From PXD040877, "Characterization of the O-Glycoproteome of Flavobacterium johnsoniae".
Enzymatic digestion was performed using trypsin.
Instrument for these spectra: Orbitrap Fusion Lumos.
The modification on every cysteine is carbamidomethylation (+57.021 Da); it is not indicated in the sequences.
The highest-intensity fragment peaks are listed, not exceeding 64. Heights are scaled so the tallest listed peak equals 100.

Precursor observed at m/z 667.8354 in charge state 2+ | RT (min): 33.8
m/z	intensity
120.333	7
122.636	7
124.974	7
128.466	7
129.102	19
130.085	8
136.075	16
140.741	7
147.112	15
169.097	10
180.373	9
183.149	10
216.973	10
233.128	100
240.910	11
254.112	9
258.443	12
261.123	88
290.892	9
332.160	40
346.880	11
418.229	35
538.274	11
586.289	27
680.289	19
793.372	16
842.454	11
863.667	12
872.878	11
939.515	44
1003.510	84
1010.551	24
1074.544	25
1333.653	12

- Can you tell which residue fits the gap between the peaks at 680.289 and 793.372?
  The interval measures 113.083 and matches leucine or isoleucine (L/I), residue mass 113.084.

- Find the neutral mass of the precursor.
  A neutral mass of 1333.656 Da follows from (m/z − 1.00728) × 2.

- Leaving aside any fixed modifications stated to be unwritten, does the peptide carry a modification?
  The answer is yes: oxidation on M7.

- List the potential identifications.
  PYAPILM[Oxidation]DPSSK, probability 99%

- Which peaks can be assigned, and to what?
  {"129.102": "y1-H2O", "130.085": "y1-NH3", "136.075": "imm. Y", "147.112": "y1", "169.097": "internal AP", "233.128": "a2", "261.123": "b2", "332.160": "b3", "418.229": "y4", "586.289": "internal PILM[Oxidation]D", "680.289": "y6", "793.372": "y7", "842.454": "y8-CH4SO", "939.515": "y9-CH4SO", "1003.510": "y9", "1010.551": "y10-CH4SO", "1074.544": "y10"}

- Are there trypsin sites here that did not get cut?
  Missed cleavages: none.

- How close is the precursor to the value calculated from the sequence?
  Taking 667.8367 as the calculated m/z, the error equals -1.9 ppm.

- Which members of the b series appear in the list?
  b2 and b3.

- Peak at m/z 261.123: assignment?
  The peak at m/z 261.123 is b2: the first 2 residues (PY), charge 1+.